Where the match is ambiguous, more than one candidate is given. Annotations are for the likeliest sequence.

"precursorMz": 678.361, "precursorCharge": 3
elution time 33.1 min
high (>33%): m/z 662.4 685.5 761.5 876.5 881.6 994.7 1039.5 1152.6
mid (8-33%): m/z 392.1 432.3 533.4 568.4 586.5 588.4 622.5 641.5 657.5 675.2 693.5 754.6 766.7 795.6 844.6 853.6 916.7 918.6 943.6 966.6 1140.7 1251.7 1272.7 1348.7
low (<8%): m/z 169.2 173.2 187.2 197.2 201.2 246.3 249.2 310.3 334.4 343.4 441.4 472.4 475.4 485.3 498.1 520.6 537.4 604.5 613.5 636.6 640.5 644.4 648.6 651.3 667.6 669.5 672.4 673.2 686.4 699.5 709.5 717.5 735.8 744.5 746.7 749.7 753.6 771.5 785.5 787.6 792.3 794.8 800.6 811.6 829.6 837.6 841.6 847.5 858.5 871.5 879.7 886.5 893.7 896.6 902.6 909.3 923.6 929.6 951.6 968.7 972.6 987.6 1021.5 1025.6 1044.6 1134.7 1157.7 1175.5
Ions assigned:
246.3: y2
392.1: b8++
432.3: y4
441.4: b9++
485.3: b5
533.4: y5
568.4: b6-H2O
586.5: b6
644.4: y6-H2O
657.5: a7
662.4: y6
675.2: y12++
685.5: b7
744.5: y7-NH3
754.6: a8
761.5: y7
853.6: a9
876.5: y8
881.6: b9
966.6: y18++
994.7: b10
1039.5: y9
1140.7: b11-NH3
1152.6: y10
1157.7: b11
1251.7: y11
1272.7: b12
1348.7: y12
Candidate sequences: {"TRGAVTVPVIYDVETGEAR": 0.99}
Mods: none
Explained intensity: 65%
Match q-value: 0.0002
Measured neutral mass: 2032.061 Da

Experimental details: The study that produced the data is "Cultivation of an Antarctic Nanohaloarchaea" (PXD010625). Recorded for this sample: run type: fraction series; organism: Candidatus Nanohaloarchaeum antarcticus with Halorubrum lacusprofundi (enrichment co-culture); material: cells (whole cell protein extract); extract: SDS-PAGE gel slice, in-gel trypsin digest; fraction: gel slice 95-175 kDa. Protease for the digest: trypsin. Instrument = Orbitrap Fusion Lumos. The fragment scans are low resolution (about ±0.5 m/z).